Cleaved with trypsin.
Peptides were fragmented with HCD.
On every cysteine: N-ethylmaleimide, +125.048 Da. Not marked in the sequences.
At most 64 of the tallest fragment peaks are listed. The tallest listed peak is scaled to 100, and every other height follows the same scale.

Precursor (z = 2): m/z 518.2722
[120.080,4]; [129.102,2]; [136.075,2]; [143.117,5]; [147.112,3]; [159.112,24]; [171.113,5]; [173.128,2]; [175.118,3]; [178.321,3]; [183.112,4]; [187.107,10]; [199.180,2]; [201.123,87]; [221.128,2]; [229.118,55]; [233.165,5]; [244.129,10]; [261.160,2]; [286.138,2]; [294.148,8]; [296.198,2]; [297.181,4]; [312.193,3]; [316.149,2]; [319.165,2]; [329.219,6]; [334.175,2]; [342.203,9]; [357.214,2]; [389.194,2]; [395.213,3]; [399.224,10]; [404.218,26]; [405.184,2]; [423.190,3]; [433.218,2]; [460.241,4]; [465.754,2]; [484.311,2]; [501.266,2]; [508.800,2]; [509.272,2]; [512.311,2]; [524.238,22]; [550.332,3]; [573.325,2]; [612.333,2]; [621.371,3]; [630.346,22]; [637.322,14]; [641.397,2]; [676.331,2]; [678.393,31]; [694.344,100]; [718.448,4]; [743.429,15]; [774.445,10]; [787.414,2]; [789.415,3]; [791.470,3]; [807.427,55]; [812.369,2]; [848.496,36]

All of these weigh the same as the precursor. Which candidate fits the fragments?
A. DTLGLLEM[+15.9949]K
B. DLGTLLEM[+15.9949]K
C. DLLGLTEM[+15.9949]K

C fits best.

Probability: 99%
Peak assignments:
y1-H2O 129.102
int. LG-CO 143.117
y1 147.112
int. LG 171.113
a2 201.123
b2 229.118
y2 294.148
y5++ 319.165
b3 342.203
y7-H2O++ 395.213
b4 399.224
y7++ 404.218
y3-H2O 405.184
y3 423.190
y4-CH4SO 460.241
a5 484.311
parent-H2O++ 509.272
b5 512.311
y4 524.238
y5-CH4SO 573.325
y6-CH4SO 630.346
y5 637.322
y6-H2O 676.331
y6 694.344
y7-CH4SO 743.429
y7-H2O 789.415
y7 807.427